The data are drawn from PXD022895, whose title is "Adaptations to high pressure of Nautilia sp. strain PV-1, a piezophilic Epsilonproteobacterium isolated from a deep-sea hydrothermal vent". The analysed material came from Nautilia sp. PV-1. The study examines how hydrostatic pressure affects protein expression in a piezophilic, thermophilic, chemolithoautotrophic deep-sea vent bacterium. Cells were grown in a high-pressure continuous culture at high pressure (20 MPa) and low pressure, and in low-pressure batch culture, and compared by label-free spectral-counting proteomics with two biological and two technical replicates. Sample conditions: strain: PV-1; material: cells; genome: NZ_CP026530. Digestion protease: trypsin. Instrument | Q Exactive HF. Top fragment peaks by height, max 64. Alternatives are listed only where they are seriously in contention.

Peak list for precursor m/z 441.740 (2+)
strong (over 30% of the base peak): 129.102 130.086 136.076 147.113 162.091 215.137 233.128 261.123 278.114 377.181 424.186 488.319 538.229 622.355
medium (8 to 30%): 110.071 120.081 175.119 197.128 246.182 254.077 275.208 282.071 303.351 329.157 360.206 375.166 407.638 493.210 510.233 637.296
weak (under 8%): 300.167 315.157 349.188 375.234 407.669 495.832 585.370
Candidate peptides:
#1 [+26.0157]-YAYNVVK (90%)
Matched intensity: 68%
Backbone bonds with an ion: 5 of 6
From protein: Small ribosomal subunit protein uS2 (rpsB, B9L8B1)
Location: 53-59
Observed mass: 881.465 Da
Assignments:
129.10,y1-18
130.09,y1-17
136.08,Y immonium
147.11,y1
162.09,a1
233.13,a2
246.18,y2
261.12,b2
278.11,int YN
377.18,int YNV
424.19,b3
510.23,a4
538.23,b4
622.36,y5
637.30,b5